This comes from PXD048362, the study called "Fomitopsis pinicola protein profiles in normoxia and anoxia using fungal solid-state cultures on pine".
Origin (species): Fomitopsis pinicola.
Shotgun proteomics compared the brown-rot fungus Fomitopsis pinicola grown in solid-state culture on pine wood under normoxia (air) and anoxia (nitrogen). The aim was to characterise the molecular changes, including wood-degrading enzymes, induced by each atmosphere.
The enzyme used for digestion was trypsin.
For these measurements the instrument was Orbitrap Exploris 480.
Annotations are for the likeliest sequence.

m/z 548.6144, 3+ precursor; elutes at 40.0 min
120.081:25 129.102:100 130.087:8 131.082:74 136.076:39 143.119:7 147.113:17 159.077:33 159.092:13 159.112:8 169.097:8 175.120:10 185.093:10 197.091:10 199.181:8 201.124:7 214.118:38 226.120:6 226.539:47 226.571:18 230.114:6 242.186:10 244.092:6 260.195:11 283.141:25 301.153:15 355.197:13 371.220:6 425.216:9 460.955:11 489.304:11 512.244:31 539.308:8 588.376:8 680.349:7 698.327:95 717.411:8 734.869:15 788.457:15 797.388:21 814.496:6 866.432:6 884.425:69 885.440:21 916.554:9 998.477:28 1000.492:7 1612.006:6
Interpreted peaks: 147.11 -> y1, 260.20 -> y2, 489.30 -> y4, 588.38 -> y5, 717.41 -> y6, 788.46 -> y7, 916.55 -> y8, 159.08 -> b2, 129.10 -> y1-H2O, 130.09 -> y1-NH3, 242.19 -> y2-H2O, 734.87 -> y12-NH3^2, 131.08 -> a2, 136.08 -> immonium Y
Match: SAQDYYKAEVTQIK (prob. 0.99)
Elemental formula: C73H114N18O25
Theoretical neutral mass: 1642.8203 Da
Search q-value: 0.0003
Protein match: K Homology domain-containing protein (FOMPIDRAFT_1024915, S8FH79)
Location: 319-332
Measured neutral mass: 1642.821 Da
Likely also present: VNSVWSSYR/2 at m/z 549.27, with 175.12 -> y1, 214.12 -> b2, 301.15 -> b3, 425.22 -> y3, 512.24 -> y4, 698.33 -> y5, 884.43 -> y7, 998.48 -> y8